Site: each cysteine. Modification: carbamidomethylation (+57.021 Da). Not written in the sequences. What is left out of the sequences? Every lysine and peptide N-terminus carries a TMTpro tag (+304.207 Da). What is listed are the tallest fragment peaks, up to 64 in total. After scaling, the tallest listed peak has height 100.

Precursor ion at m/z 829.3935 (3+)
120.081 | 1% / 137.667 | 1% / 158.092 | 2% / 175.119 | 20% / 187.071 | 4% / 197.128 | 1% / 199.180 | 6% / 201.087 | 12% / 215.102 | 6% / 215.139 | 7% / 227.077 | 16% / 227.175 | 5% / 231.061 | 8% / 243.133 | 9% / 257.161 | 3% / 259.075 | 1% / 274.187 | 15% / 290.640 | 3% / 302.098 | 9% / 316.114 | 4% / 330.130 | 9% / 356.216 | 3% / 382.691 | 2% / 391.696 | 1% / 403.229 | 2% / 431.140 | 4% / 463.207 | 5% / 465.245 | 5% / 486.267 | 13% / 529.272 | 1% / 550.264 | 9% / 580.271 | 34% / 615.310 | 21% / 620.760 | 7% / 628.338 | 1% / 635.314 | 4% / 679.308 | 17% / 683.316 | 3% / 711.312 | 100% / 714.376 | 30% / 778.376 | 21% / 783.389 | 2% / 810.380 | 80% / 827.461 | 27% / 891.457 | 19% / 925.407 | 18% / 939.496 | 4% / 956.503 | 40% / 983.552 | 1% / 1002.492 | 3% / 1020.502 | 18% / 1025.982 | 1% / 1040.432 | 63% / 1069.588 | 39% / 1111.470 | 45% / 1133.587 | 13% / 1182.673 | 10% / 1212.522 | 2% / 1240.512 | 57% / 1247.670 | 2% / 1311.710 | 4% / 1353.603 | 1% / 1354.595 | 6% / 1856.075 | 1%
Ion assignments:
y1: 175.119
y2: 274.187
y3: 403.229
y4: 550.264
y5: 679.308
y6: 778.376
y7: 891.457
y8: 1020.502
y9: 1133.587
b1: 465.245
b2: 580.271
b3: 711.312
b4: 810.380
b5: 925.407
b6: 1040.432
b7: 1111.470
b8: 1240.512
b9: 1353.603
y1-NH3: 158.092
y2-NH3: 257.161
y4-CH4SO: 486.267
y5-CH4SO: 615.310
y6-CH4SO: 714.376
y7-CH4SO: 827.461
y8-CH4SO: 956.503
y8-H2O: 1002.492
y9-CH4SO: 1069.588
y10-CH4SO: 1182.673
y11-CH4SO: 1311.710
a3: 683.316
a8: 1212.522
DA internal: 187.071
LL-CO internal: 199.180
AE internal: 201.087
VD internal: 215.102
EL-CO internal: 215.139
LL internal: 227.175
DD internal: 231.061
EL internal: 243.133
DDA internal: 302.098
DAE internal: 316.114
VDD internal: 330.130
ELL internal: 356.216
DDAE internal: 431.140
Peptide candidates:
1. CDMVDDAELLELVEM[+15.9949]EVR: highly likely
Molecular formula: C97[13C]7H173N23[15N]2O38S3
Theoretical neutral mass: 2485.1711 Da
Mass error: -5.0 ppm
Matched intensity: 93%
Order not fixed by the main ion series: none

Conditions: Protease: trypsin. Acquisition instrument: Orbitrap Exploris 480. Processing: isotope clusters collapsed and converted to charge 1; other peaks left as measured.